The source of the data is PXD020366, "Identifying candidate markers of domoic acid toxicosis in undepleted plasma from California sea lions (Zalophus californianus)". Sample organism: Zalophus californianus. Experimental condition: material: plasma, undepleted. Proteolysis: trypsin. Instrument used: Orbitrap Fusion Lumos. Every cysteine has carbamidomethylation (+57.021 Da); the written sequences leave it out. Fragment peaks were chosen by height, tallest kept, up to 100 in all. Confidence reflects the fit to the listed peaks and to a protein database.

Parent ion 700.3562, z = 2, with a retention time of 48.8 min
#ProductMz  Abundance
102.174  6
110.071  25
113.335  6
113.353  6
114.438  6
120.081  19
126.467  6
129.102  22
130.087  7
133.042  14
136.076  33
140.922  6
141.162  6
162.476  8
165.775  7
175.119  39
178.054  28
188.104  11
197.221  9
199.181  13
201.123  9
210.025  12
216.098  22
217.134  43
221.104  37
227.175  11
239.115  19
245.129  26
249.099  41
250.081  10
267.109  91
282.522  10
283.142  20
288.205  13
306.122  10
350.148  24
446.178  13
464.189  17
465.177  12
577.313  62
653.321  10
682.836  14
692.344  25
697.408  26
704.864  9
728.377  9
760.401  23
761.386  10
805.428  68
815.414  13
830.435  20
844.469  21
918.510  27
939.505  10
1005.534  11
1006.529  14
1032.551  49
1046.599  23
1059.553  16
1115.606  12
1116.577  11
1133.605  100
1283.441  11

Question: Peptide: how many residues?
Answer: Residues: 12.

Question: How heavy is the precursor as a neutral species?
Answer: The value is 1398.698 Da, the product of (m/z − 1.00728) and 2.

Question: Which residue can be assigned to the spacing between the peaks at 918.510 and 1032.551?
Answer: Gap 114.041: asparagine (N), residue mass 114.043.

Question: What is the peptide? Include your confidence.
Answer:
1. EHTNIIDTLGMR [high, 99%]

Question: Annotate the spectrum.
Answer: 110.07 [imm. H], 175.12 [y1], 188.10 [internal TN-CO], 199.18 [internal II-CO], 216.10 [internal TN], 227.18 [internal II], 239.12 [a2], 249.10 [b2-H2O], 267.11 [b2], 350.15 [b3-H2O], 464.19 [b4-H2O], 465.18 [b4-NH3], 577.31 [y5], 692.34 [y6], 805.43 [y7], 918.51 [y8], 1032.55 [y9], 1116.58 [y10-NH3], 1133.61 [y10]

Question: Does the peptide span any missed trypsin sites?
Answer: Zero missed sites.

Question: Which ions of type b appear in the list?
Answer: b2.

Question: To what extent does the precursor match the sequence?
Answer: Against the calculated m/z of 700.3536, the error is +3.8 ppm.